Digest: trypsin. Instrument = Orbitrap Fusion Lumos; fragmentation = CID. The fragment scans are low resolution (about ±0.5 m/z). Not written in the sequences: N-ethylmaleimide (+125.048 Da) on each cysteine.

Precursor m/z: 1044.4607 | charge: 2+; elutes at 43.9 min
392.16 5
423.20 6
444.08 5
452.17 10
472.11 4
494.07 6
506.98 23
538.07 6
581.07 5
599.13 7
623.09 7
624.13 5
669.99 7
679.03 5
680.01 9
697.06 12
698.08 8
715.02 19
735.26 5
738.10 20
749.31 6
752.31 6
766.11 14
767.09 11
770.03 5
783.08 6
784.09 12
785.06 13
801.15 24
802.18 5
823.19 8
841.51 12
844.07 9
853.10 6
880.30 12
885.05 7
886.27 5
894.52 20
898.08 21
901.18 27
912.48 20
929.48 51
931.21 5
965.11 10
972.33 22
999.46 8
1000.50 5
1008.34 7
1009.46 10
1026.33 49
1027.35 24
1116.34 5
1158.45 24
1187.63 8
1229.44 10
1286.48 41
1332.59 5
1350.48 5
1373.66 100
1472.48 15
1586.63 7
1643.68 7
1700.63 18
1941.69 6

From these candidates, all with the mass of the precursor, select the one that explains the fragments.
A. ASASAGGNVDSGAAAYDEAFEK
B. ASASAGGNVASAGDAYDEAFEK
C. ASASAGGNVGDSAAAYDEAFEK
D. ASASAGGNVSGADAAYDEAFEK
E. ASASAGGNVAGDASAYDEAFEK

D, peptide ASASAGGNVSGADAAYDEAFEK. Count the b and y ions that match: 19 for A, 19 for B, 19 for C, 23 for D and 19 for E.

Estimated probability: 0.99
What each peak is:
| m/z | ion |
|---|---|
| 423.20 | y3 |
| 494.07 | y4 |
| 599.13 | b8-NH3 |
| 623.09 | y5 |
| 697.06 | b9-H2O |
| 715.02 | b9 |
| 738.10 | y6 |
| 784.09 | b10-H2O |
| 785.06 | b10-NH3 or y15-H2O++ |
| 901.18 | y7 |
| 912.48 | b12-H2O |
| 929.48 | y19++ |
| 972.33 | y8 |
| 1026.33 | y9-NH3 |
| 1116.34 | b14 |
| 1158.45 | y10 |
| 1187.63 | b15 |
| 1229.44 | y11 |
| 1286.48 | y12 |
| 1332.59 | b16-H2O |
| 1350.48 | b16 |
| 1373.66 | y13 |
| 1472.48 | y14 |
| 1586.63 | y15 |
| 1643.68 | y16 |
| 1700.63 | y17 |
| 1941.69 | b21 |